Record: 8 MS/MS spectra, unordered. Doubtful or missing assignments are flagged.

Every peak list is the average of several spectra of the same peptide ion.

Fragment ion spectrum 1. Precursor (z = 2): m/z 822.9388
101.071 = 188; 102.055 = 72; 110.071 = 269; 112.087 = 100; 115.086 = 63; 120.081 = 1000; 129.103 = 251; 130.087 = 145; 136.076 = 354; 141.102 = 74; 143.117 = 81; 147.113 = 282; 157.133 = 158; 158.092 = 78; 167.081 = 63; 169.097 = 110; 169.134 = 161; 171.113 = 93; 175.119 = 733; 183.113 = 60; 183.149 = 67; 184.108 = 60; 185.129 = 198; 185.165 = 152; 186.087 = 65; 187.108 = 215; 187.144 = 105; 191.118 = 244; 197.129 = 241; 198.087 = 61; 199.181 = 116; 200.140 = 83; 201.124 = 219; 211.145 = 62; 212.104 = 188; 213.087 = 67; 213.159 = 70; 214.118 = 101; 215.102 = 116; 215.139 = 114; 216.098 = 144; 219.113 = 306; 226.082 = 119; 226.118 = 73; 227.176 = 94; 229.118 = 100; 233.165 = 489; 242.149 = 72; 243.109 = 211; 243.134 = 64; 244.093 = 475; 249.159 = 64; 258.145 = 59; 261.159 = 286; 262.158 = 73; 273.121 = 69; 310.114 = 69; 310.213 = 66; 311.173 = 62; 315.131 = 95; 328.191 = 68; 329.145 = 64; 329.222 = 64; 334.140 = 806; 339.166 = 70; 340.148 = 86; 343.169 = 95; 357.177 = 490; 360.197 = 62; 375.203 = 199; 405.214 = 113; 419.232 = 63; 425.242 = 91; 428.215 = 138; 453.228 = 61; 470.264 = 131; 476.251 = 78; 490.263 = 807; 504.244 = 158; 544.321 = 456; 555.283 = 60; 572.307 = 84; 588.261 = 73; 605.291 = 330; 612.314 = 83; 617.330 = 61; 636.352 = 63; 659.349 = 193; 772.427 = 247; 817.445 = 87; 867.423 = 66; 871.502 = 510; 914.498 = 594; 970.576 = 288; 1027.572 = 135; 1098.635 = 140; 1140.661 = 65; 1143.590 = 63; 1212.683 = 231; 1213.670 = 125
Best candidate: FADVNQVVLDALNAR - very strong
Peak assignments: 120.081 imm. F; 334.140 b3; 175.119 y1; 871.502 y8; 544.321 y5; 219.113 b2; 970.576 y9; 772.427 y7; 191.118 a2; 1212.683 y11; 659.349 y6; 101.071 imm. Q; 1098.635 y10; 1213.670 y11 iso1; 112.087 imm. R-NH3; 343.169 y3-NH3; 158.092 y1-NH3; 328.191 internal VLD; 329.145 internal DVN; 360.197 y3

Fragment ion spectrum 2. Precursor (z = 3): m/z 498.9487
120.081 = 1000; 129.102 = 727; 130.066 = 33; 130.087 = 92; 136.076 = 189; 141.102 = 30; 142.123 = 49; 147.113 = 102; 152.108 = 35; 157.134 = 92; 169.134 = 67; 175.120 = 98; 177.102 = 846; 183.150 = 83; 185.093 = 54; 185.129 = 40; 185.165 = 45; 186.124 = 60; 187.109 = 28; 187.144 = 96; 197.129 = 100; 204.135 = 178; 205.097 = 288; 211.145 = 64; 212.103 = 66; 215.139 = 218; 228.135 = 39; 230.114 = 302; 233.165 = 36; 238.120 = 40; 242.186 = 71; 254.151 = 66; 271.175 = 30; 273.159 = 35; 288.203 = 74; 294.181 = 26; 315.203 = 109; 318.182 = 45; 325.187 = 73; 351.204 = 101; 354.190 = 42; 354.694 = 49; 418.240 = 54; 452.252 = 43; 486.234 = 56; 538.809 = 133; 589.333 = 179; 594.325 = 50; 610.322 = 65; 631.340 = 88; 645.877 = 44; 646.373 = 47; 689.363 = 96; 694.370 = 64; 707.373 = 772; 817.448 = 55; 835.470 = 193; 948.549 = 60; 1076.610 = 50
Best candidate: GFLTGAIKPGTTFGK - very strong
Peak assignments: 120.081 imm. F; 177.102 a2; 707.373 y7; 129.102 y1-H2O; 230.114 internal TGA; 205.097 b2; 215.139 internal LT; 835.470 y8; 589.333 y12++; 204.135 y2; 538.809 y11++; 147.113 y1; 351.204 y3; 197.129 internal LT-H2O; 187.144 internal LT-CO; 689.363 y7-H2O; 130.087 y1-NH3; 157.134 internal AI-CO; 242.186 internal IK; 212.103 internal TGA-H2O; 610.322 y6; 948.549 y9; 186.124 y2-H2O; 418.240 y8++; 1076.610 y11; 646.373 y13++ iso1; 318.182 b3; 645.877 y13++; 452.252 y4; 354.190 y7++; 185.129 internal AI; 187.109 y2-NH3

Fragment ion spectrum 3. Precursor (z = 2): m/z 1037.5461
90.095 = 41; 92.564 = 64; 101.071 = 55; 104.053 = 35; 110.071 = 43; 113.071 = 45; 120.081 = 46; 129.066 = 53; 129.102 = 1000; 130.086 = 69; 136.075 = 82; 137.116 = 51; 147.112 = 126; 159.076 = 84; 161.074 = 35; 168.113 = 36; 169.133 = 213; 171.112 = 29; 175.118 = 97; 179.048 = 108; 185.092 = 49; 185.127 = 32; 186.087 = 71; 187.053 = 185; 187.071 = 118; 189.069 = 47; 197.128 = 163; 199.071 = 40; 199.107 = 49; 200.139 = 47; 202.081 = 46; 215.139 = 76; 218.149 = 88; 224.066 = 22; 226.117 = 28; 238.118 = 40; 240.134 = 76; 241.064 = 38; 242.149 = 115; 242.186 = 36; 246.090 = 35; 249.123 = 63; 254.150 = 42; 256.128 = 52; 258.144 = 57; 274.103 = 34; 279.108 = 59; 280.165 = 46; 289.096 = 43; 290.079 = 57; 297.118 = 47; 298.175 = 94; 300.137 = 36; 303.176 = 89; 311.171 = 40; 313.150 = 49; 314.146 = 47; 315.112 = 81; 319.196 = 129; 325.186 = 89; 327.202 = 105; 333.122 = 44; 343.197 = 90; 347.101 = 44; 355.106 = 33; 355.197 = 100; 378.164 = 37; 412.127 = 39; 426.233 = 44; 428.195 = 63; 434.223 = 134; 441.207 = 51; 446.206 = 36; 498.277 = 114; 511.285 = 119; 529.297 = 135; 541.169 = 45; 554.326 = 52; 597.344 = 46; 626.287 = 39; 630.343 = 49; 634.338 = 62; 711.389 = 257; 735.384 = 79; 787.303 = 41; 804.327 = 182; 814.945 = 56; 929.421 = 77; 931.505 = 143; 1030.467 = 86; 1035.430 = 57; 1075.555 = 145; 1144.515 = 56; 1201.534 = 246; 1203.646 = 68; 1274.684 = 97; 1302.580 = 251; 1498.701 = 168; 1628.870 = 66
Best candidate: GAITCPTGVAKGSPVTTVDTAK - very strong
Peak assignments: 129.102 y1-H2O; 1075.555 y11; 931.505 y9; 434.223 y4; 319.196 y3; 147.112 y1; 242.149 b3; 355.197 internal PTGV; 1274.684 y13; 298.175 internal PVT; 343.197 b4; 325.186 b4-H2O; 218.149 y2; 735.384 y7; 240.134 internal TGV-H2O; 130.086 y1-NH3; 1203.646 y12; 1628.870 y17; 428.195 b5-H2O; 634.338 y6; 258.144 internal TGV; 814.945 y17++; 101.071 a2; 129.066 b2; 256.128 internal PTG; 554.326 internal PTGVAK; 200.139 y2-H2O; 280.165 internal PVT-H2O; 426.233 internal PTGVA; 238.118 internal PTG-H2O; 446.206 b5

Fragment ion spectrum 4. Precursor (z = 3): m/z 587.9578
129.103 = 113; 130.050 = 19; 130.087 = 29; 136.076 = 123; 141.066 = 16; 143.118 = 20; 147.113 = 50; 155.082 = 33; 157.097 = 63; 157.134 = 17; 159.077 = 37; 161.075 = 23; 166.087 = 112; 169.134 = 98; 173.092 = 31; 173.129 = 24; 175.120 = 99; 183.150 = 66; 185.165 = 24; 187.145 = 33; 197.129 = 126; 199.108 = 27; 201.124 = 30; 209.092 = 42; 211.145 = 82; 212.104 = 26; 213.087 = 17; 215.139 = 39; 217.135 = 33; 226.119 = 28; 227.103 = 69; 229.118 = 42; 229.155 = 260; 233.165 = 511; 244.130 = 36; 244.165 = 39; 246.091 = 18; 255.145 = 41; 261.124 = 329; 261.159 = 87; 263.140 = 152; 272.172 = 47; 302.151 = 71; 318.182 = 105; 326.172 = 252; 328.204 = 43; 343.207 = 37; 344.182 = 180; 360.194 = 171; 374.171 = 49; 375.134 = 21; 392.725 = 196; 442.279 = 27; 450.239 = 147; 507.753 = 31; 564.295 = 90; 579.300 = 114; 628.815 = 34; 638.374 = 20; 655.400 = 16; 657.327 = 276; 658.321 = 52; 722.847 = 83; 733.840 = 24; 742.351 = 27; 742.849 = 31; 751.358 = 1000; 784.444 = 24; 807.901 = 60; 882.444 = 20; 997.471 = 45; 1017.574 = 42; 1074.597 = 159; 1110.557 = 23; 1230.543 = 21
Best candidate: FIGMGEIDDEGRVAPR - very strong
Peak assignments: 751.358 y14++; 233.165 a2; 657.327 y12++; 392.725 y7++; 450.239 y8++; 318.182 b3; 175.120 y1; 564.295 y10++; 261.159 b2; 722.847 y13++; 302.151 internal IGM; 807.901 y15++; 272.172 y2; 997.471 y9-NH3; 328.204 y6++; 229.118 internal ID; 255.145 y2-NH3; 343.207 y3; 628.815 y11++; 507.753 y9++; 742.849 y14-NH3++; 201.124 internal ID-CO; 442.279 y4; 742.351 y14-H2O++; 784.444 y7; 1110.557 y10-NH3; 375.134 internal GMGE; 638.374 y6-NH3; 882.444 y8-NH3; 246.091 internal GMG; 655.400 y6

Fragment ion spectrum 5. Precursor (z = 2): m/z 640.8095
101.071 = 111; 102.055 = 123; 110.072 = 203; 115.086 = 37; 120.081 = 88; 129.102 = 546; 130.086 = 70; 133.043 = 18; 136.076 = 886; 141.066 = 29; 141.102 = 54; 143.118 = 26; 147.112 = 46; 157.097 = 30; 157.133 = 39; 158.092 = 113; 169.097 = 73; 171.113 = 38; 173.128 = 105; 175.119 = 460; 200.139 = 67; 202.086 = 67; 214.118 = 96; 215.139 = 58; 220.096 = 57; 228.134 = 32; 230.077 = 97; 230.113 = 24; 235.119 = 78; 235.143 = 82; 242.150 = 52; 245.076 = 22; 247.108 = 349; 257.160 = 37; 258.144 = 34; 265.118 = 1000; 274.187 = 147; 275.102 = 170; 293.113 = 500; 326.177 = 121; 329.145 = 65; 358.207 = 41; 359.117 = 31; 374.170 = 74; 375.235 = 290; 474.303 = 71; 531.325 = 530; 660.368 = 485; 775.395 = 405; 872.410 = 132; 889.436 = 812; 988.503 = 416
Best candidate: EYVNDEGVTVR - very strong
Peak assignments: 265.118 a2; 136.076 imm. Y; 889.436 y8; 129.102 internal GV-CO; 531.325 y5; 293.113 b2; 660.368 y6; 175.119 y1; 988.503 y9; 775.395 y7; 375.235 y3; 275.102 b2-H2O; 274.187 y2; 872.410 y8-NH3; 102.055 a1; 158.092 y1-NH3; 230.077 internal ND; 214.118 internal VN; 374.170 b3-H2O; 474.303 y4; 202.086 internal ND-CO; 329.145 internal VND; 358.207 y3-NH3; 257.160 y2-NH3; 258.144 internal GVT; 359.117 internal NDE; 157.097 internal GV; 245.076 internal DE

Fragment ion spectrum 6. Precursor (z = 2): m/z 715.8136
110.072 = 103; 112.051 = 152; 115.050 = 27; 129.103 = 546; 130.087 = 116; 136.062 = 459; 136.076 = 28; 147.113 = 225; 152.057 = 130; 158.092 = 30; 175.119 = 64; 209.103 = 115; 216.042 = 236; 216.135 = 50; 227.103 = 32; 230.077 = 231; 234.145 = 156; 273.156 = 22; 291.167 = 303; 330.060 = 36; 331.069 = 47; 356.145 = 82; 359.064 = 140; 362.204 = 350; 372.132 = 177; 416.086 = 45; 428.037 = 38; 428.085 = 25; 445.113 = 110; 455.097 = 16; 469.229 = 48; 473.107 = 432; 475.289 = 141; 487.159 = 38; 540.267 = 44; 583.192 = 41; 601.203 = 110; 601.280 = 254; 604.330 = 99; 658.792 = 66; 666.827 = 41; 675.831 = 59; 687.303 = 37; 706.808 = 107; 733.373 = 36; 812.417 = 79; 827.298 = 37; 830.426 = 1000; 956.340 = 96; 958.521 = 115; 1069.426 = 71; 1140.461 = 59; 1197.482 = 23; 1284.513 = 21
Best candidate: GGDY[+79.9663]KPEEIAGSK - very strong
Peak assignments: 830.426 y8; 129.103 y1-H2O; 473.107 b4; 362.204 y4; 291.167 y3; 601.280 y10++; 216.042 imm. Y(ph); 230.077 b3; 147.113 y1; 372.132 internal Y[+79.9663]K; 234.145 y2; 475.289 y5; 359.064 internal DY[+79.9663]; 130.087 y1-NH3; 958.521 y9; 601.203 b5; 445.113 a4; 706.808 prec-H2O++; 604.330 y6; 956.340 b8; 356.145 internal PEE; 812.417 y8-H2O; 1069.426 b9; 658.792 y11++; 1140.461 b10; 216.135 y2-H2O; 469.229 internal PEEI; 331.069 internal DY[+79.9663]-CO; 416.086 internal GDY[+79.9663]; 540.267 internal PEEIA; 666.827 prec-H3PO4++; 583.192 b5-H2O; 487.159 internal DY[+79.9663]K; 827.298 b7; 687.303 y12++; 733.373 y7; 227.103 internal PE; 136.076 imm. Y; 115.050 b2; 1197.482 b11; 273.156 y3-H2O; 1284.513 b12; 455.097 b4-H2O

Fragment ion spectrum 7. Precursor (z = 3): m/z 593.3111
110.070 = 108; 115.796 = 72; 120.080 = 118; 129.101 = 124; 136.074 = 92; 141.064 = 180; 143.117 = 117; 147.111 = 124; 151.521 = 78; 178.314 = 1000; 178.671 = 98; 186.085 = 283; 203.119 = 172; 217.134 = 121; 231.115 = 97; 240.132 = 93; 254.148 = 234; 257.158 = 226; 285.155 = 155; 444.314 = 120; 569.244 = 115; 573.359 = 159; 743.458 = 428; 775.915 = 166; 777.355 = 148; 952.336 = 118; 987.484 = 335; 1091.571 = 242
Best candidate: GGAVGTLMSNM[+15.9949]GLELALK - moderate; or GGAVGTLM[+15.9949]SNMGLELALK - very weak
The peaks do not settle the modification site.
Peak assignments (top candidate): 743.458 y7; 186.085 b3; 1091.571 y10; 257.158 a4; 573.359 y5; 285.155 b4; 129.101 y1-H2O; 147.111 y1; 444.314 y4

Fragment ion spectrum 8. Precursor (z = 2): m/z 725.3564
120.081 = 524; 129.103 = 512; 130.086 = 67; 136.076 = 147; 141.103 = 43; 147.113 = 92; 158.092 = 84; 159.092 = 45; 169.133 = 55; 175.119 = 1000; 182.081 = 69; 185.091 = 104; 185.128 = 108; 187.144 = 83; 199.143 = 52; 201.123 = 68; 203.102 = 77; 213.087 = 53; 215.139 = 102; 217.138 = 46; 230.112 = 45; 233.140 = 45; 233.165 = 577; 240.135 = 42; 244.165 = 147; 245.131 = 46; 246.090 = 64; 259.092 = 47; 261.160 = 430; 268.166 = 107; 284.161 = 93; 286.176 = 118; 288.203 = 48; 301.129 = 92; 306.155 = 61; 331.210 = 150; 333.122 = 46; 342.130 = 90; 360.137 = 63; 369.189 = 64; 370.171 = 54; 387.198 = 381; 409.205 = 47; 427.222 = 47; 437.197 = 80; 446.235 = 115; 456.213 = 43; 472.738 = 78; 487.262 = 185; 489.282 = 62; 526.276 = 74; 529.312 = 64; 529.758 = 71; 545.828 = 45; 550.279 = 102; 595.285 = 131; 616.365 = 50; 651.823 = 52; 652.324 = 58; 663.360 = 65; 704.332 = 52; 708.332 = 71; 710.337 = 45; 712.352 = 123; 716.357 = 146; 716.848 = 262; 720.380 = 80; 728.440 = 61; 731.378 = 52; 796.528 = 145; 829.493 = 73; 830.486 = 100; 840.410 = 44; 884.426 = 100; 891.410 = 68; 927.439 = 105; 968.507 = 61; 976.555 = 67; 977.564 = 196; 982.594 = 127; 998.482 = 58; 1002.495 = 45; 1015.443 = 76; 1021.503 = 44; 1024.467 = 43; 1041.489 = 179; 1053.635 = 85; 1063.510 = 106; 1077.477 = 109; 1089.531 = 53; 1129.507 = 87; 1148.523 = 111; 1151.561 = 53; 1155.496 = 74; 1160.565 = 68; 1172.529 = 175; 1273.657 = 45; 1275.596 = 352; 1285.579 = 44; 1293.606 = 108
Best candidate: FLMNSQWRPDR - very strong
Peak assignments: 175.119 y1; 233.165 a2; 120.081 imm. F; 261.160 b2; 387.198 y3; 1275.596 b10; 716.848 prec-NH3++; 1041.489 y8-NH3; 1172.529 y9-NH3; 716.357 prec-H2O++; 595.285 y9++; 712.352 y5-NH3; 1063.510 b8; 927.439 y7-NH3; 185.091 internal PD-CO; 158.092 y1-NH3; 472.738 y7++; 526.276 y4-NH3; 529.758 y8++; 1160.565 b9; 246.090 internal MN; 369.189 y3-H2O; 652.324 y10++ iso1; 370.171 y3-NH3; 213.087 internal PD; 651.823 y10++; 245.131 internal LM; 333.122 internal MNS; 217.138 internal LM-CO; 159.092 imm. W; 840.410 y6-NH3

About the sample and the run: Source organism: Escherichia coli. MS/MS fragmentation: HCD.